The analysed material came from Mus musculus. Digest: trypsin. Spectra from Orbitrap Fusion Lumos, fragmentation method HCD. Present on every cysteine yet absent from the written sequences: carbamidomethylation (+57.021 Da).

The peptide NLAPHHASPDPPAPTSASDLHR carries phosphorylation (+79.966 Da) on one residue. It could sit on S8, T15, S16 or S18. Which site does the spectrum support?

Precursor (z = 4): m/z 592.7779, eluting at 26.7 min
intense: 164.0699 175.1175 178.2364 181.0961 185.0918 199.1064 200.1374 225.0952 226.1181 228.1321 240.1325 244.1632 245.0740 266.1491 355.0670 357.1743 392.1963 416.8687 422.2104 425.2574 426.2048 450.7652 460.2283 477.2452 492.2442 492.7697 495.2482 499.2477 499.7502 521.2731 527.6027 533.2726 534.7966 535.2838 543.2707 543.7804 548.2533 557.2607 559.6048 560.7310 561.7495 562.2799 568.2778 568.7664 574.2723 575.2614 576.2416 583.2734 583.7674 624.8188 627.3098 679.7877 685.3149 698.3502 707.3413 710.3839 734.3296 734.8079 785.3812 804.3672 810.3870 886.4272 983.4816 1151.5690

The modification is on S8: NLAPHHAS(+79.97)PDPPAPTSASDLHR. ion(s): y9^2+ at 492.2442, y12^2+ at 624.8188 and y9 at 983.4816 | fits: S8 | does not fit: T15. y12^2+ at 624.8188, y7 at 785.3812 and y9 at 983.4816: consistent with S8, not with S16. Looking at y12^2+ at 624.8188, y7 at 785.3812 and y9 at 983.4816, the match is with S8, not with S18.

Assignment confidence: 99%
Fragment matches:
m/z 624.8188: y12^2+
m/z 175.1175: y1
m/z 983.4816: y9
m/z 785.3812: y7
m/z 492.2442: y9^2+
m/z 200.1374: a2
m/z 886.4272: y8
m/z 627.3098: y5
m/z 228.1321: b2
m/z 425.2574: y3
m/z 698.3502: y6
m/z 266.1491: int. PPA
m/z 810.3870: b8-H3PO4
m/z 560.7310: b10^2+
m/z 1151.5690: y11
m/z 568.2778: precursor-H3PO4^4+
m/z 533.2726: b5
m/z 357.1743: int. APTS